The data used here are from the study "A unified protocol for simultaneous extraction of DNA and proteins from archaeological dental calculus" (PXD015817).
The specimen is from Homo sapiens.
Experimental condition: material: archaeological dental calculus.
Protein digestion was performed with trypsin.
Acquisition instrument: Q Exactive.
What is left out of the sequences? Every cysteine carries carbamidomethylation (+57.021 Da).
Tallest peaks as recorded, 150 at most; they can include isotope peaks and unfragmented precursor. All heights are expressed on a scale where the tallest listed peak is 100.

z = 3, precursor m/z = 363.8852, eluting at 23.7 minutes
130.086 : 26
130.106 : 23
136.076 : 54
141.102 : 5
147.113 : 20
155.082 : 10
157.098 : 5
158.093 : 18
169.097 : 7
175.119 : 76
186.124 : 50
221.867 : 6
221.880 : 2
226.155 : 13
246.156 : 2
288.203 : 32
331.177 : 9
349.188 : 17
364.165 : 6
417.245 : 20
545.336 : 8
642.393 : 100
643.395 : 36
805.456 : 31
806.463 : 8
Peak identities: 642.393 (y5), 175.119 (y1), 136.076 (imm Y), 186.124 (internal-GK), 643.395 (y5+i), 288.203 (y2), 805.456 (y6), 417.245 (y3), 158.093 (y1-NH3), 349.188 (internal-GKY), 226.155 (internal-PK), 545.336 (y4), 806.463 (y6+i), 157.098 (b2)
Rank 1: VGKYPKELR
ID confidence: 99%
Elemental formula: C50H84N14O13
Error: -0.4 ppm
Bond coverage: 7 of 8
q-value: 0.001
Protein: Complement C3 (C3, P01024)
Residues: 683-691
Measured neutral mass: 1088.634 Da
Residues the ladder does not order: V1-G2